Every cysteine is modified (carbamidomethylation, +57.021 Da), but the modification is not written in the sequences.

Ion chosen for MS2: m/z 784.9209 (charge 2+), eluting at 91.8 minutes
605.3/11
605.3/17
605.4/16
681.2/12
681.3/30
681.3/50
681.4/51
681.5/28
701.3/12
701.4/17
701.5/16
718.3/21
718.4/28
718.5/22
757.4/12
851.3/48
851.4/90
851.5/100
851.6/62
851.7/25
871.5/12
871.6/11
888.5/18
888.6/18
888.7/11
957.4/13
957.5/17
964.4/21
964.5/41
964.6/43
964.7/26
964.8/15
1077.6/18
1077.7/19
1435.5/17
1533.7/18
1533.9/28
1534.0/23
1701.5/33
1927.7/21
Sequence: LTNYLIGLGFN(deam)NTK (tentative); else LTNYLIGLGFNN(deam)TK (doubtful)
The site of the modification is ambiguous.
Neutral mass: 1567.827 Da
Peaks accounted for (top candidate):
605.3/11 ?
605.3/17 b5
605.4/16 ?
681.2/12 ?
681.3/30 ?
681.3/50 ?
681.4/51 y6
681.5/28 ?
701.3/12 ?
701.4/17 b6-17
701.5/16 ?
718.3/21 ?
718.4/28 b6
718.5/22 ?
757.4/12 b7-18
851.3/48 ?
851.4/90 ?
851.5/100 y8
851.6/62 ?
851.7/25 ?
871.5/12 b8-17
871.6/11 ?
888.5/18 b8
888.6/18 ?
888.7/11 ?
957.4/13 ?
957.5/17 ?
964.4/21 ?
964.5/41 ?
964.6/43 y9
964.7/26 ?
964.8/15 ?
1077.6/18 ?
1077.7/19 y10
1435.5/17 ?
1533.7/18 ?
1533.9/28 ?
1534.0/23 ?
1701.5/33 ?
1927.7/21 ?

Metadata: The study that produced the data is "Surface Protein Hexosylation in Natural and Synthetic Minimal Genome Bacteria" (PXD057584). Organisms in this study: Mycoplasmoides genitalium G37 and Mycoplasma mycoides subsp. capri str. GM12. Stationary-phase cells grown in SP4 with maltose, PBS-washed, osmotically lysed, membranes pelleted at 36,000 x g; Rapigest, reduction/alkylation, trypsin/Lys-C digest, C18 cleanup; nanoLC C18 on Orbitrap Velos Pro, top-18 CID DDA. Experimental condition: strain: JCVI-Syn3A; material: membrane-enriched cell fraction; genotype: synthetic minimal genome; medium: SP4 medium with 3 mg/mL maltose; time: stationary phase; extract: trypsin/Lys-C digest, C18 cleanup. The digest was prepared with trypsin. Spectrometer: LTQ Orbitrap Velos Pro. Fragment m/z values are accurate only to about 0.5.